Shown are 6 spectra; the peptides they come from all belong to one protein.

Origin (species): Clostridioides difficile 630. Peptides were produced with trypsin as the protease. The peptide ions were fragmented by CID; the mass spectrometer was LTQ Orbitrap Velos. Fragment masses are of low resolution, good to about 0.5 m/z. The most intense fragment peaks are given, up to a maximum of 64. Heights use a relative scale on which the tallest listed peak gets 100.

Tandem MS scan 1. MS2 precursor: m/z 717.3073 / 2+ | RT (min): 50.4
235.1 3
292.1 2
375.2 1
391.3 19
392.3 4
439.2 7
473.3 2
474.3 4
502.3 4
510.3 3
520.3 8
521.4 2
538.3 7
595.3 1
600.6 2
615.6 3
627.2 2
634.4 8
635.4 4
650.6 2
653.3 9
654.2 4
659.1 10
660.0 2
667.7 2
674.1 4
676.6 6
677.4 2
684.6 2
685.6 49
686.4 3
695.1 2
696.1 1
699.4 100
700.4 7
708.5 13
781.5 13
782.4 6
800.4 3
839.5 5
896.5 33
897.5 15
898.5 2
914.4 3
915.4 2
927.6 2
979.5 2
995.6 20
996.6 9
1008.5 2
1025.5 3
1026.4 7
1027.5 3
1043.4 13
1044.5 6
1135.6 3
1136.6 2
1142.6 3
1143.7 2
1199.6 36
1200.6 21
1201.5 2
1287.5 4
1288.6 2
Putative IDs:
- SM(ox)GM(ox)VDFNEPFK | 0.99
Annotated peaks: b2 235.1 | y3 391.3 | y3 isotope 392.3 | b4 439.2 | y4-H2O 502.3 | a5 510.3 | b5 538.3 | y5 634.4 | b6 653.3 | b6 isotope 654.2 | y11++ 674.1 | parent-H2O++ 708.5 | y6 781.5 | b7 800.4 | y7 896.5 | y7 isotope 897.5 | b8 914.4 | b8 isotope 915.4 | y8 995.6 | y8 isotope 996.6 | b9-H2O 1025.5 | b9-NH3 1026.4 | b9-NH3 isotope 1027.5 | b9 1043.4 | b9 isotope 1044.5 | y9 1142.6 | y9 isotope 1143.7 | y10 1199.6 | y10 isotope 1200.6 | b11 1287.5 | b11 isotope 1288.6

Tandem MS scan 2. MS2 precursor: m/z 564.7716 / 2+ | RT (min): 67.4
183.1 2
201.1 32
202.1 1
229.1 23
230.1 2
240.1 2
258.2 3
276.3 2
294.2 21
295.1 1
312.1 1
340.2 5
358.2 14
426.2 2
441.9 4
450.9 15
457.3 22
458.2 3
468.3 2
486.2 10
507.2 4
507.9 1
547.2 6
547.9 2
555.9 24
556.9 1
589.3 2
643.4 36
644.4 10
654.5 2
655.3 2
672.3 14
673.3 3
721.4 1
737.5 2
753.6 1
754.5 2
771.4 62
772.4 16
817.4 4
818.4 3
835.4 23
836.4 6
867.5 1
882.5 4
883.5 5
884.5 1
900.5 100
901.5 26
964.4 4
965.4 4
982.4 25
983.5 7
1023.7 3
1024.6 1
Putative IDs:
- DLEQWYFK | 0.99
Annotated peaks: a2 201.1 | b2 229.1 | y2 294.2 | b3-H2O 340.2 | b3 358.2 | y6-H2O++ 441.9 | y6++ 450.9 | y3 457.3 | b4-H2O 468.3 | b4 486.2 | y7++ 507.2 | parent-H2O++ 555.9 | y4 643.4 | y4 isotope 644.4 | b5 672.3 | b5 isotope 673.3 | y5-NH3 754.5 | y5 771.4 | y5 isotope 772.4 | b6-H2O 817.4 | b6 835.4 | b6 isotope 836.4 | y6-H2O 882.5 | y6-NH3 883.5 | y6-NH3 isotope 884.5 | y6 900.5 | y6 isotope 901.5 | b7-H2O 964.4 | b7 982.4 | b7 isotope 983.5

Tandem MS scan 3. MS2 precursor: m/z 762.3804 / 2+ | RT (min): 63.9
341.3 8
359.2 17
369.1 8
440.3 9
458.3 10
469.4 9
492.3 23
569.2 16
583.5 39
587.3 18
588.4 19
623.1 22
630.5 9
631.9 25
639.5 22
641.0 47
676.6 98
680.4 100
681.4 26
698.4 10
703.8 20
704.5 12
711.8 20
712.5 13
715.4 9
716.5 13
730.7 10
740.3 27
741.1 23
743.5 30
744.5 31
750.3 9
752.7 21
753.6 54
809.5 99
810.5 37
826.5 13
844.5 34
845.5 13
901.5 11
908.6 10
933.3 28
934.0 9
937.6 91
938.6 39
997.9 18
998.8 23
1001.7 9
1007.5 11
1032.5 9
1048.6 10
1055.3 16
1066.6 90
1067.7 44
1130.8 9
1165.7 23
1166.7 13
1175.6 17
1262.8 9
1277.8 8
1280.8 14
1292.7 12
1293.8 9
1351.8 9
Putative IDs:
- TAADVEKEGMFIGR | 0.99
Annotated peaks: b4-H2O 341.3 | b4 359.2 | b5-H2O 440.3 | b5 458.3 | y8++ 469.4 | y4 492.3 | b6-H2O 569.2 | y10++ 583.5 | b6 587.3 | y11++ 641.0 | y12++ 676.6 | y6 680.4 | y6 isotope 681.4 | b7-NH3 698.4 | b7 715.4 | parent-H2O++ 753.6 | y7 809.5 | y7 isotope 810.5 | b8-H2O 826.5 | b8 844.5 | b8 isotope 845.5 | b9 901.5 | y8 937.6 | y8 isotope 938.6 | b10 1032.5 | y9-H2O 1048.6 | y9 1066.6 | y9 isotope 1067.7 | y10 1165.7 | y10 isotope 1166.7 | y11 1280.8 | b12 1292.7 | b12 isotope 1293.8 | y12 1351.8

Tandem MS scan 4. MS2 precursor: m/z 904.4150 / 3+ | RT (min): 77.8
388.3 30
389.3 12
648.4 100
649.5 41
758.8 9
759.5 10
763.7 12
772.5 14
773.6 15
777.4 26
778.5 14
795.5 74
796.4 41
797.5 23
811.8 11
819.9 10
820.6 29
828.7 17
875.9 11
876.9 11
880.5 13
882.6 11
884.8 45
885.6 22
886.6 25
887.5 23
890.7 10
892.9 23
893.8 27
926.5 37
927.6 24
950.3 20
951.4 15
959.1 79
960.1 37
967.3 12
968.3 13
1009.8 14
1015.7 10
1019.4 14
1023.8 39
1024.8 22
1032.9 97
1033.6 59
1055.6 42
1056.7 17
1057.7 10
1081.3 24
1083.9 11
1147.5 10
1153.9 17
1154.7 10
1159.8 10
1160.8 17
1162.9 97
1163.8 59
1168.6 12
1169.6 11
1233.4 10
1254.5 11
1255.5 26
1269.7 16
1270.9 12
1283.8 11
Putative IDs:
- MDTAQTEKPNYYTLEMFPYPSGK | 0.99
Annotated peaks: y4 388.3 | y6 648.4 | y6 isotope 649.5 | b13++ 772.5 | b7 777.4 | y7 795.5 | y7 isotope 796.4 | b15++ 893.8 | y8 926.5 | y8 isotope 927.6 | b16++ 959.1 | y16++ 968.3 | y17++ or b17++ 1032.9 | y9 1055.6 | y9 isotope 1056.7 | b18++ 1081.3 | b19++ 1162.9 | y10 1168.6 | y21++ 1233.4 | b21++ 1254.5 | y11 1269.7 | y11 isotope 1270.9

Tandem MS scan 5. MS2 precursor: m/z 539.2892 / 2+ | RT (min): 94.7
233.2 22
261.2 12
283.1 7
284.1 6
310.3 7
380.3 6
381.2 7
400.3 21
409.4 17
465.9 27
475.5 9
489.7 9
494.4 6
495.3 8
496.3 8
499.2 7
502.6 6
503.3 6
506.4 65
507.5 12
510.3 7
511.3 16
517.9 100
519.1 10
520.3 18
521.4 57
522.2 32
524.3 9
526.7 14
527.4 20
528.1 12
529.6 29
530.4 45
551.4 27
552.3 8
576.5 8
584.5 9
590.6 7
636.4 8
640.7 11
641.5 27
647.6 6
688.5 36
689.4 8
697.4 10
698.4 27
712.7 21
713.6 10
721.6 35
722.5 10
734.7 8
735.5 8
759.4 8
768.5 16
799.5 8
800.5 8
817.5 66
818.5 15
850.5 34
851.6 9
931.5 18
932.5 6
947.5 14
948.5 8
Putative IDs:
- FLEHGLAYK | 0.99
Annotated peaks: a2 233.2 | b2 261.2 | y2 310.3 | y3 381.2 | y7++ 409.4 | y8++ 465.9 | y4 494.4 | b4-NH3 510.3 | b4 527.4 | parent-H2O++ 530.4 | y5 551.4 | y5 isotope 552.3 | y6 688.5 | y6 isotope 689.4 | b6 697.4 | b7 768.5 | y7-H2O 799.5 | y7-NH3 800.5 | y7 817.5 | y7 isotope 818.5 | b8 931.5 | b8 isotope 932.5

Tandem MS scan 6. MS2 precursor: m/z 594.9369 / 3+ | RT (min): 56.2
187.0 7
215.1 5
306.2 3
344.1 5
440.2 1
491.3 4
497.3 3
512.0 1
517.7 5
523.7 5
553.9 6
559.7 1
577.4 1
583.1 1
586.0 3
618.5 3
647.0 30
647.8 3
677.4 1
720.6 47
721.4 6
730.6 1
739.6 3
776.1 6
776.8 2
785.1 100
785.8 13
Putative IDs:
- DVEFGELNSQDKDMR | 0.99
Annotated peaks: a2 187.0 | b2 215.1 | y2 306.2 | b3 344.1 | b4 491.3 | y8++ 497.3 | y9++ 553.9 | y10++ 618.5 | y11++ 647.0 | y12++ 720.6 | b13++ 739.6 | y13-H2O++ 776.1 | y13++ 785.1

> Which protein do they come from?
Leucine--tRNA ligase (leuS, Q182K8).

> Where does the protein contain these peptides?
MDTAQTEKPNYYTLEMFPYPSGK (25-47), FLEHGLAYK (143-151), DLEQWYFK (187-194), TAADVEKEGMFIGR (297-310), SMGMVDFNEPFK (541-552), DVEFGELNSQDKDMR (634-648).

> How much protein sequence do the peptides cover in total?
Covered: 81 of 806 residues = 10%.